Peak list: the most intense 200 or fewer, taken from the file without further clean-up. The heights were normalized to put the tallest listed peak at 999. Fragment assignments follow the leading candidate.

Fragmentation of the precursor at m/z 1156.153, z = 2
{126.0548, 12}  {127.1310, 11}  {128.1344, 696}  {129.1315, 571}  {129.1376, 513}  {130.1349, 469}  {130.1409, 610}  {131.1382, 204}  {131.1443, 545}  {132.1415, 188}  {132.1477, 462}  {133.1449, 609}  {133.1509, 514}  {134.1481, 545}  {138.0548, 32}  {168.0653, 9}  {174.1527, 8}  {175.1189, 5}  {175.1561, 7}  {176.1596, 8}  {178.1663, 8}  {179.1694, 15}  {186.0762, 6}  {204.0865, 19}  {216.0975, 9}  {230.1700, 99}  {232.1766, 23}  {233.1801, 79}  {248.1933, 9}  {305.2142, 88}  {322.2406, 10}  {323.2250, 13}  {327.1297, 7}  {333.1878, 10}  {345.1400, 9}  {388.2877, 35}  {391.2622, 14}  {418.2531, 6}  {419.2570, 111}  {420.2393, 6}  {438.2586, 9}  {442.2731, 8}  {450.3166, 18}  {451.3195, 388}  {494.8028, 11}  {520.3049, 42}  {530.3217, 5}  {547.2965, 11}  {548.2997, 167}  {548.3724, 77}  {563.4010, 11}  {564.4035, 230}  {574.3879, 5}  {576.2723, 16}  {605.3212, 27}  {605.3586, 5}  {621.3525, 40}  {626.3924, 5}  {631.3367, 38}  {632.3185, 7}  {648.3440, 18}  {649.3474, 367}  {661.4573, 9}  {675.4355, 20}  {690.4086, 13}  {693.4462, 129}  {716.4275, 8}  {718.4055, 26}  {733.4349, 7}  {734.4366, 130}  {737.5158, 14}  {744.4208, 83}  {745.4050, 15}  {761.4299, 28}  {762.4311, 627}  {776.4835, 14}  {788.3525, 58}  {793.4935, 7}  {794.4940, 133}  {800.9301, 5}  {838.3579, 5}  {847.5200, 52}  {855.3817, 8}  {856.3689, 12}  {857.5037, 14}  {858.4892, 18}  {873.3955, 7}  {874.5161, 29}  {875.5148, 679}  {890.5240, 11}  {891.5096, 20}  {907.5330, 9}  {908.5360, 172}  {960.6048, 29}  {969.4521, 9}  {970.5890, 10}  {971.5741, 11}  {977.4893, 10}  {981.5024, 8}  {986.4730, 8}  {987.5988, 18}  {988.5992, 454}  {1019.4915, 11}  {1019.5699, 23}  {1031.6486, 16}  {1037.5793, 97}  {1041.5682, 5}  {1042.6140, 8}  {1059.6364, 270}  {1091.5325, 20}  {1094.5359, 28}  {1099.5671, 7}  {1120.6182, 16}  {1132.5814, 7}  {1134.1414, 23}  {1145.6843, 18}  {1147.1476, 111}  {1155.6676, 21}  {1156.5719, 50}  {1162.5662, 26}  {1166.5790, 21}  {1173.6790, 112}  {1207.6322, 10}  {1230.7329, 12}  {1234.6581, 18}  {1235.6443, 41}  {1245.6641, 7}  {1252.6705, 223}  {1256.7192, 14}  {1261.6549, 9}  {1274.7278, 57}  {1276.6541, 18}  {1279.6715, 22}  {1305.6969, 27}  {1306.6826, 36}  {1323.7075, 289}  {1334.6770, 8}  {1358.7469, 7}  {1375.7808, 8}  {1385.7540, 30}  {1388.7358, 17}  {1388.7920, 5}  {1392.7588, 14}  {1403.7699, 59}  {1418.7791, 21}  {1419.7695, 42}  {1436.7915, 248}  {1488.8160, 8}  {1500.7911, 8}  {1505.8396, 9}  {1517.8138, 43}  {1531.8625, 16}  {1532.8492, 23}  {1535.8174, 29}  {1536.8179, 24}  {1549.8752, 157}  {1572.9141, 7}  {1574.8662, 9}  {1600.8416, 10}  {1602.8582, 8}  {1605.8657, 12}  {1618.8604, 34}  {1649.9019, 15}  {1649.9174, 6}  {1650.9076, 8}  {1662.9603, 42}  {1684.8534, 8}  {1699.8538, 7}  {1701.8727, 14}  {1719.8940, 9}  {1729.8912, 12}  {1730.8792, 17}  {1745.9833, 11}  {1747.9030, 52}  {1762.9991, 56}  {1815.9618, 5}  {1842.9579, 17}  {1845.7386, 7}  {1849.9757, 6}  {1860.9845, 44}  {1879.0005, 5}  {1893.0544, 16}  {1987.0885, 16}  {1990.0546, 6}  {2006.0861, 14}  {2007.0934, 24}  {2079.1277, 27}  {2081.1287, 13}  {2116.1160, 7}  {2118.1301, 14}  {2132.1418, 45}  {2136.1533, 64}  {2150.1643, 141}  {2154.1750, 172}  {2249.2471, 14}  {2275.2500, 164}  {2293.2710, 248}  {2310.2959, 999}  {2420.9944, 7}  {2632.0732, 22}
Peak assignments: 127.1310 tag reporter | 128.1344 tag reporter | 129.1315 tag reporter | 129.1376 tag reporter | 130.1349 tag reporter | 130.1409 tag reporter | 131.1382 tag reporter | 131.1443 tag reporter | 132.1415 tag reporter | 132.1477 tag reporter | 133.1449 tag reporter | 133.1509 tag reporter | 134.1481 tag reporter | 216.0975 int. NT | 305.2142 tag ion | 327.1297 int. NTE-H2O | 345.1400 int. NTE | 391.2622 a1 | 419.2570 b1 | 451.3195 y1 | 520.3049 a2 | 548.2997 b2 | 564.4035 y2 | 621.3525 a3 | 631.3367 b3-H2O | 632.3185 b3-NH3 | 649.3474 b3 | 675.4355 y3-H2O | 693.4462 y3 | 734.4366 a4 | 744.4208 b4-H2O | 745.4050 b4-NH3 | 762.4311 b4 | 776.4835 y4-H2O | 794.4940 y4 | 847.5200 a5 | 857.5037 b5-H2O | 858.4892 b5-NH3 | 875.5148 b5 | 890.5240 y5-H2O | 891.5096 y5-NH3 | 908.5360 y5 | 960.6048 a6 | 970.5890 b6-H2O | 971.5741 b6-NH3 | 988.5992 b6 | 1019.5699 y6-H2O | 1031.6486 a7 | 1037.5793 y6 | 1042.6140 b7-NH3 | 1059.6364 b7 | 1120.6182 y7-H2O | 1145.6843 a8 | 1147.1476 precursor-H2O 2+ | 1173.6790 b8 | 1234.6581 y8-H2O | 1235.6443 y8-NH3 | 1252.6705 y8 | 1256.7192 b9-H2O | 1274.7278 b9 | 1305.6969 y9-H2O | 1306.6826 y9-NH3 | 1323.7075 y9 | 1375.7808 a10 | 1385.7540 b10-H2O | 1403.7699 b10 | 1418.7791 y10-H2O | 1419.7695 y10-NH3 | 1436.7915 y10 | 1500.7911 b11-NH3 | 1517.8138 b11 | 1531.8625 y11-H2O | 1532.8492 y11-NH3 | 1549.8752 y11 | 1600.8416 b12-H2O | 1618.8604 b12 | 1662.9603 y12 | 1729.8912 b13-H2O | 1730.8792 b13-NH3 | 1745.9833 y13-H2O | 1747.9030 b13 | 1860.9845 b14 | 1893.0544 y14
First choice: [TMTpro]-NETIILANTENTELK[TMTpro], secure
Modifications: a TMTpro tag on the N-terminus and a TMTpro tag on K15
Molecular formula: C88[13C]14H173N21[15N]4O34
Calculated mass: 2310.2928 Da
Matched intensity: 78%
Taxon: Rattus norvegicus
Observed mass: 2310.291 Da
Stretches of unproven order: none

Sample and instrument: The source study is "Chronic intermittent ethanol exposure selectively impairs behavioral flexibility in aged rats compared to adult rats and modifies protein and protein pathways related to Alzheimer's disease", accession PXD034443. The material is from Rattus norvegicus. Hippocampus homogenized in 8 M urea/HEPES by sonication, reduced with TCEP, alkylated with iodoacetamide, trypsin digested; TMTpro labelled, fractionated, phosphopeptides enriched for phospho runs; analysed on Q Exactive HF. Sample details: material: hippocampus; time: aged (70 weeks old at start); tmt mix: ethanol gavage and water gavage rats; fraction: 21. Proteins were cut into peptides with trypsin. Instrument used: Q Exactive HF.